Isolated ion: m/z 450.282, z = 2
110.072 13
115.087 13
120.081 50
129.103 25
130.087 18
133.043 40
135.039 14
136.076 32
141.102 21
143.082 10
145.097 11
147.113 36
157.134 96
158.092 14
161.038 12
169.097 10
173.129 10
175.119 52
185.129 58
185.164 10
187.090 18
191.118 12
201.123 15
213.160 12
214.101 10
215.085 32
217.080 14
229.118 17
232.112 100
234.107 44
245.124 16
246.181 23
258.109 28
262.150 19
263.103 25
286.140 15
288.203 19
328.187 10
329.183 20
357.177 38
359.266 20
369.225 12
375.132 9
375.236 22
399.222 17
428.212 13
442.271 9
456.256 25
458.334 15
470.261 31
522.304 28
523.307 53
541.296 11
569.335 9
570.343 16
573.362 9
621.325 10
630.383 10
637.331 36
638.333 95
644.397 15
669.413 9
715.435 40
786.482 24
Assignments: 129.103 y1-H2O; 130.087 y1-NH3; 147.113 y1; 157.134 a2; 185.129 b2; 246.181 y2; 258.109 internal-AAD; 286.140 internal-ADV; 328.187 internal-DVL; 357.177 internal-AADV; 359.266 y3; 399.222 internal-ADVL; 458.334 y4; 541.296 b6; 573.362 y5; 644.397 y6; 715.435 y7
Peptide candidates:
  LAAADVLVK	0.99
Modifications: none
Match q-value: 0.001
Residues whose order the peaks leave open: L1-A2

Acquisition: The study covers Spodoptera frugiperda and Trichoplusia ni. The sample: strain: Sf21; material: cells; extract: tryptic peptides, high pH reversed-phase prefractionated; method: MaxQuant Andromeda peak list, HCD FTMS. Proteins were digested with trypsin. Processing: isotope clusters collapsed and converted to charge 1; other peaks left as measured.